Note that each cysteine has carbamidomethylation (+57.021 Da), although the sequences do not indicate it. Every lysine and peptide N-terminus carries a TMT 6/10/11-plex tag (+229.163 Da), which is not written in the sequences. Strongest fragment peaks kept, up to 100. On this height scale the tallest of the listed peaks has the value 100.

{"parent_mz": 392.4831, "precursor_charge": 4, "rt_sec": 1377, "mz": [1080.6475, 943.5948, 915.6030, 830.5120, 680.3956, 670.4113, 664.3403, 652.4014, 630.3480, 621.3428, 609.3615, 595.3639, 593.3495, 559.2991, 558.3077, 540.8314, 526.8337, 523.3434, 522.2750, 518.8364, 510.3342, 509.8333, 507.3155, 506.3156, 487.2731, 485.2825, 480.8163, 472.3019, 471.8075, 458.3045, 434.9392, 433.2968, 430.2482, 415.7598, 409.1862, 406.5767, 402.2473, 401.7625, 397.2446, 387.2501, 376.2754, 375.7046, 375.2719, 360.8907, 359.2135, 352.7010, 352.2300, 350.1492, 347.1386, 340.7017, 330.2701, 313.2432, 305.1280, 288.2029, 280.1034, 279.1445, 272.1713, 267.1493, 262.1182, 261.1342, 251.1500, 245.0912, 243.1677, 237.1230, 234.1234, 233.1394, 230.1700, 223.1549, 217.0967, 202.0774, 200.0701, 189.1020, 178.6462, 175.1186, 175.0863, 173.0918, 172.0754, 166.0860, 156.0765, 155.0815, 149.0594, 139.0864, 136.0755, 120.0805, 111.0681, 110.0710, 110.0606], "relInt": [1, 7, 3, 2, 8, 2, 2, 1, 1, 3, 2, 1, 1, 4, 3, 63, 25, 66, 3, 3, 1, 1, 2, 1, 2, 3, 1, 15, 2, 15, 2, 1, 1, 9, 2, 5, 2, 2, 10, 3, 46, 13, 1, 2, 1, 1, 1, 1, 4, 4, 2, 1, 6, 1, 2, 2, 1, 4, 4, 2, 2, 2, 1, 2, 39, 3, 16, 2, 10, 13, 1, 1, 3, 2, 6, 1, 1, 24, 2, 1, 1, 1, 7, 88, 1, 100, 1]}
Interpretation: KGEGIHHLAF
Certainty: fairly confident
Also possible: none close
Modified residues: only the fixed ones; Molecular formula: C67[13C]8H117N17[15N]2O17; Mass error: -3.2 ppm; Explained intensity: 48%; Bonds covered: 7 of 9; Stretches of unproven order: K1-E3
Ions assigned:
- 110.0710: immonium H
- 120.0805: immonium F
- 540.8314: b6^2+
- 166.0860: y1
- 230.1700: intact tag
- 472.3019: b5^2+
- 415.7598: b4^2+
- 943.5948: b5
- 406.5767: b7^3+
- 387.2501: b3^2+
- 915.6030: a5
- 237.1230: y2
- 251.1500: IH internal
- 830.5120: b4
- 609.3615: b7^2+
- 360.8907: b6^3+
- 223.1549: IH-CO internal
- 1080.6475: b6

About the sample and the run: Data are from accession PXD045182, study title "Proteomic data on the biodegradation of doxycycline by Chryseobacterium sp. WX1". Sample from Chryseobacterium sp. P567. Proteolytic enzyme: trypsin. Acquisition details: instrument Orbitrap Exploris 480, fragmentation HCD.